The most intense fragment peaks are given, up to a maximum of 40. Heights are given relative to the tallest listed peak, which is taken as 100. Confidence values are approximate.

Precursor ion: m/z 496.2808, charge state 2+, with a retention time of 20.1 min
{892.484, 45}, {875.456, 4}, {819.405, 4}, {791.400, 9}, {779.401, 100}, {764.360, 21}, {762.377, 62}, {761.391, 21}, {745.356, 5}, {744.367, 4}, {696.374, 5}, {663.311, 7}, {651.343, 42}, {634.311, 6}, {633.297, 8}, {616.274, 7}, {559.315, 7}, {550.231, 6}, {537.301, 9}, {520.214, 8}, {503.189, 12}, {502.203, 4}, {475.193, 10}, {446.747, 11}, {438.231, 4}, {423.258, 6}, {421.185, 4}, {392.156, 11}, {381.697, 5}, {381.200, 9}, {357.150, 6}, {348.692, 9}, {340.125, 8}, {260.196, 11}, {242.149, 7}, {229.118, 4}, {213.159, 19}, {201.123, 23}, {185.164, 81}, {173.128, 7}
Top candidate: VLQNNYLK
Reliability: firm
Error: -2.8 ppm
Backbone bonds with an ion: 6 of 7
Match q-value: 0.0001
Protein: t-SNARE affecting a late Golgi compartment protein 2 (TLG2, Q08144)
Order not shown by the fragments: L7-K8
Labelled peaks: 260.20 is y2, 423.26 is y3, 537.30 is y4, 651.34 is y5, 779.40 is y6, 892.48 is y7, 446.75 is y7^2, 213.16 is b2, 634.31 is y5-NH3, 762.38 is y6-NH3, 875.46 is y7-NH3, 438.23 is b4-NH3, 185.16 is a2, 242.15 is internal LQ, 357.15 is internal QNN, 392.16 is internal NNY, 520.21 is internal QNNY

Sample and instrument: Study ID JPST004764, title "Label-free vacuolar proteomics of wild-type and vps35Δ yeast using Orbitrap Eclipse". The sample was prepared from Saccharomyces cerevisiae. Conditions of this sample: strain: BY4741; material: isolated vacuoles; genotype: vps35 deletion; time: stationary phase. Digestion: trypsin. Spectra were acquired by HCD fragmentation; the instrument was Orbitrap Eclipse.